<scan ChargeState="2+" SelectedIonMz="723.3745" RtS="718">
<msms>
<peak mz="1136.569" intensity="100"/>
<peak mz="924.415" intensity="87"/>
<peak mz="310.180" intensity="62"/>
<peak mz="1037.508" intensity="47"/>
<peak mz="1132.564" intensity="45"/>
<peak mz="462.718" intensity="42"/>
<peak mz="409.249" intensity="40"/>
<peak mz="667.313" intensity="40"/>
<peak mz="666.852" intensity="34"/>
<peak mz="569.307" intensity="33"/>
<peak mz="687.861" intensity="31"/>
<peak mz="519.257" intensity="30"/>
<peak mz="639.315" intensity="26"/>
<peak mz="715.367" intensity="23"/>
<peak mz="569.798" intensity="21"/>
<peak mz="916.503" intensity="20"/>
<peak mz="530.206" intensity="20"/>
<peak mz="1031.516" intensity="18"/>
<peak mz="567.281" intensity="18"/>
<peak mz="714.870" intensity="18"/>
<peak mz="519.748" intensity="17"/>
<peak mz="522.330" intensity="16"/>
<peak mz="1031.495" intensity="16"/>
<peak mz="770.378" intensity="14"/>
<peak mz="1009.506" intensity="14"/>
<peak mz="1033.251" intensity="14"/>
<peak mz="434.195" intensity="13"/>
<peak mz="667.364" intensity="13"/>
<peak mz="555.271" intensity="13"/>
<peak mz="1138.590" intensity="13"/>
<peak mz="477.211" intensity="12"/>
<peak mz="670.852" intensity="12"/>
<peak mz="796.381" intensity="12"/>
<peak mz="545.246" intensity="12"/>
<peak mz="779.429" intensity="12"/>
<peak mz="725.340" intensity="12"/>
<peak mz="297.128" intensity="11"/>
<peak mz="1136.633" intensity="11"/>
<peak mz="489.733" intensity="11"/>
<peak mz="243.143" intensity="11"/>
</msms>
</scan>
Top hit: AK(+114.04)TDHGAEIVYK
Est. probability: 0.90
Mods: a diglycine remnant of ubiquitin on K2 | Formula: C63H100N18O21 | Mass error: +2.4 ppm | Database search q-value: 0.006 | Organism: Homo sapiens | Neutral mass: 1444.734 Da
Explained peaks: y2+ 310.180, y3+ 409.249, y4+ 522.330, y7+ 779.429, y8+ 916.503, y9+ 1031.516, y10+ 1132.564, y11++ 687.861, b5+ 667.313, b8+ 924.415, b8++ 462.718, b9+ 1037.508, b9++ 519.257, b10+ 1136.569, a9+ 1009.506, precursor-NH3++ 714.870, precursor-NH3++ isotope 715.367

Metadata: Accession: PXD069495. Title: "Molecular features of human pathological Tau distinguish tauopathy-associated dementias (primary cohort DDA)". The sample originates from Homo sapiens. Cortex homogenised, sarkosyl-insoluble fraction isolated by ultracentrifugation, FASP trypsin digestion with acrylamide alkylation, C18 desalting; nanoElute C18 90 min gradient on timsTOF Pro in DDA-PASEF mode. Recorded for this sample: material: cerebral cortex; clinical group: Alzheimer disease; extract: sarkosyl-insoluble fraction. The digesting enzyme was trypsin. The mass spectrometer used for acquisition was timsTOF Pro.